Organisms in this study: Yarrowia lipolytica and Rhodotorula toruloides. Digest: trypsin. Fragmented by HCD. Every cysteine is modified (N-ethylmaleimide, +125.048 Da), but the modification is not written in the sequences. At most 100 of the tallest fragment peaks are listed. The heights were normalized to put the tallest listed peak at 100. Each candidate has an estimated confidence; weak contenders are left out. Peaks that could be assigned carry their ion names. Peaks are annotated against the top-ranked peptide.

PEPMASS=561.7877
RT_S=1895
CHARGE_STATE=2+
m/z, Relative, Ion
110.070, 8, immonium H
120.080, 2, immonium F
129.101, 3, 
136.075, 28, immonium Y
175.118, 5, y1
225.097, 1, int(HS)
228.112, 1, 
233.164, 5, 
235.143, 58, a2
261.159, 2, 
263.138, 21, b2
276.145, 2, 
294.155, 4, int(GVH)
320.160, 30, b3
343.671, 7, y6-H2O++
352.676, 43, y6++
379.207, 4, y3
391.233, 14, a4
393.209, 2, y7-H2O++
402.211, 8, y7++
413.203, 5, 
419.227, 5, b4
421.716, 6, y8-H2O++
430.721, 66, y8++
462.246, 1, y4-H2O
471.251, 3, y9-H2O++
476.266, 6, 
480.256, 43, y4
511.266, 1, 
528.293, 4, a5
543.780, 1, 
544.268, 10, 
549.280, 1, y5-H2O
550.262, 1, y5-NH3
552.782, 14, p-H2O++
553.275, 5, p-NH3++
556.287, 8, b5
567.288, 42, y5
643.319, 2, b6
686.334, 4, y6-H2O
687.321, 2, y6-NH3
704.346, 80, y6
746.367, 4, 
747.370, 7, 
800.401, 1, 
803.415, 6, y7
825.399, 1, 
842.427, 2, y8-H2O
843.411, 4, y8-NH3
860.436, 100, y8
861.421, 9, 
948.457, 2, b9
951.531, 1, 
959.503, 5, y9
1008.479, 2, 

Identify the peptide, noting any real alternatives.
YVGVHSTGFR, 99%

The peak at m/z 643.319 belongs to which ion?
m/z 643.319 is due to b6, that is, the first 6 residues (YVGVHS), charge 1+.